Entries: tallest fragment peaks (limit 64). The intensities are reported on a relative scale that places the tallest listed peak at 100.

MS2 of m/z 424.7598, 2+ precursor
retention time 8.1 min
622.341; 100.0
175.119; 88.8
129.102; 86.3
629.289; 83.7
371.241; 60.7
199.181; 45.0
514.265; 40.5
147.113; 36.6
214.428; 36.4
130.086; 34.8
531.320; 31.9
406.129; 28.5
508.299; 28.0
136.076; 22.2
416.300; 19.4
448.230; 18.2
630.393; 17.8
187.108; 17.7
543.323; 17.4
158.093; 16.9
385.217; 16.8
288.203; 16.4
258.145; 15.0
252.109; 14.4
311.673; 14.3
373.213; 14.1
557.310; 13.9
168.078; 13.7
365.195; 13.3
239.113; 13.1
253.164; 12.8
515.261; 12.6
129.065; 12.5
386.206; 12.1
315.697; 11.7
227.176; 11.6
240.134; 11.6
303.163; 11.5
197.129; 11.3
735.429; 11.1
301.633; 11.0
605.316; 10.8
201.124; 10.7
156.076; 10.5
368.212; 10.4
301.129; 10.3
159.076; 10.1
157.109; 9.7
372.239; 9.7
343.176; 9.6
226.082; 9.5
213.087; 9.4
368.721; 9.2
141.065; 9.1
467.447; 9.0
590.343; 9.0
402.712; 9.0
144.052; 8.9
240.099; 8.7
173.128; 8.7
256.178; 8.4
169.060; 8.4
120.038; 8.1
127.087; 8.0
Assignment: LINHPVR - fairly confident
Mods: none | Precursor mass error: +2.6 ppm | Matched intensity: 35% | Backbone bonds with an ion: 5 of 6
Matched peaks:
- 157.109: y1-H2O
- 158.093: y1-NH3
- 175.119: y1
- 199.181: a2
- 227.176: b2
- 256.178: y2-H2O
- 303.163: y5-NH3++
- 311.673: y5++
- 365.195: INH internal
- 368.212: y6++
- 371.241: y3
- 448.230: NHPV internal
- 508.299: y4
- 605.316: y5-NH3
- 622.341: y5
- 735.429: y6

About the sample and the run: Proteins were subjected to digestion with trypsin. MS instrument: Q Exactive HF | fragmentation: HCD.